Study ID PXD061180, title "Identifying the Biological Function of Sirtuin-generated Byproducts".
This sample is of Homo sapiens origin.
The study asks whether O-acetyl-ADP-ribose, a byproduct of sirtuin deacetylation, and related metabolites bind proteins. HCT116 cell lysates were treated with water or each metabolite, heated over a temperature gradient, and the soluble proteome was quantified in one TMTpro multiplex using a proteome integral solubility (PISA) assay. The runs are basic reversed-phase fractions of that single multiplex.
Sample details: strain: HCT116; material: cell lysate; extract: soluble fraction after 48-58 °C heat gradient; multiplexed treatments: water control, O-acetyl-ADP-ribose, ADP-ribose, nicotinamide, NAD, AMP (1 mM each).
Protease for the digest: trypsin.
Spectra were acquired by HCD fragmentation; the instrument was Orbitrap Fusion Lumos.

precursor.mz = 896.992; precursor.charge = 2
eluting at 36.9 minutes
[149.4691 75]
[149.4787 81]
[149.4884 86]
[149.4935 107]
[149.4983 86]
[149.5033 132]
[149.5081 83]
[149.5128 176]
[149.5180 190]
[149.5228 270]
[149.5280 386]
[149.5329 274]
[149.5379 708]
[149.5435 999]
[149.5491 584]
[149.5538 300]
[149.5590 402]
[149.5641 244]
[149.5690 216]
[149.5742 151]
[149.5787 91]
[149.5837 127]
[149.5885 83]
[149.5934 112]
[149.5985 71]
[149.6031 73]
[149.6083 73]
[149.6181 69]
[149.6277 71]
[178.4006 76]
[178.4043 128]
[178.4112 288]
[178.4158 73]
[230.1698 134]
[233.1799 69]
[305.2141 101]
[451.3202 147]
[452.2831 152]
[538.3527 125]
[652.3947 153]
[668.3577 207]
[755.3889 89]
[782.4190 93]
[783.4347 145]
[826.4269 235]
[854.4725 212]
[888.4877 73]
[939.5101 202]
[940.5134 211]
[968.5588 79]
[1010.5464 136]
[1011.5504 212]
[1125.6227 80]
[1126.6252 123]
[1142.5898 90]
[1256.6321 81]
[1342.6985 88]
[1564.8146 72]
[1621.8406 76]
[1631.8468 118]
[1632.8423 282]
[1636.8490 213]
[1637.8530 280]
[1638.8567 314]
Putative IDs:
- [TMTpro]-FTDSAIAMNSK[TMTpro], 99%
Modified residues: a TMTpro tag on the N-terminus and a TMTpro tag on K11; Calculated monoisotopic mass: 1791.9686 Da; Matched intensity: 19%; Bond coverage: 9 of 10; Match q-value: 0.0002; Protein: Ataxin-2-like protein (ATXN2L, Q8WWM7); Position in protein: 208-218; Taxon: Homo sapiens; Precursor neutral mass: 1791.969 Da; Residues the ladder does not order: T2-D3
Matched peaks: 305.2141 [whole tag]; 451.3202 [y1]; 452.2831 [b1]; 538.3527 [y2]; 652.3947 [y3]; 668.3577 [b3]; 755.3889 [b4]; 783.4347 [y4]; 826.4269 [b5]; 854.4725 [y5]; 939.5101 [b6]; 940.5134 [b6 iso1]; 1010.5464 [b7]; 1125.6227 [y8]